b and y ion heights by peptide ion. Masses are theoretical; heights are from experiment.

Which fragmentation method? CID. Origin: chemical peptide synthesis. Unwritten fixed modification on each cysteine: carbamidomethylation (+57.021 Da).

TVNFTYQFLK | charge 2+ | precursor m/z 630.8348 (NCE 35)
201.123[16] [b2] 260.197[4] [y2] 315.166[10] [b3]
407.265[10] [y3] 462.235[10] [b4] 473.755[1] [y7²⁺]
530.777[40] [y8²⁺] 535.324[10] [y4] 563.282[4] [b5]
580.311[4] [y9²⁺] 698.387[18] [y5] 726.346[3] [b6]
799.435[35] [y6] 854.404[3] [b7] 946.503[24] [y7]
1001.473[3] [b8] 1060.546[100] [y8] 1114.557[6] [b9]

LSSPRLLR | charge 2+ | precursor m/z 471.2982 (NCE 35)
175.119[56] [y1] 201.123[13] [b2] 271.158[5] [b5²⁺]
279.198[1] [y4²⁺] 288.203[9] [y2] 327.700[34] [b6²⁺]
371.240[36] [y6²⁺] 384.242[3] [b7²⁺] 401.287[25] [y3]
414.756[21] [y7²⁺] 541.309[16] [b5] 557.388[1] [y4]
654.441[20] [y5] 741.473[7] [y6] 767.477[100] [b7]
828.505[4] [y7]

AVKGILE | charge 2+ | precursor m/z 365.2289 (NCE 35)
148.060[48] [y1] 171.113[26] [b2] 261.145[22] [y2]
291.702[6] [b6²⁺] 299.208[3] [b3] 329.710[2] [y6²⁺]
356.229[32] [b4] 431.250[7] [y4] 469.313[26] [b5]
559.345[98] [y5] 582.397[100] [b6] 658.413[2] [y6]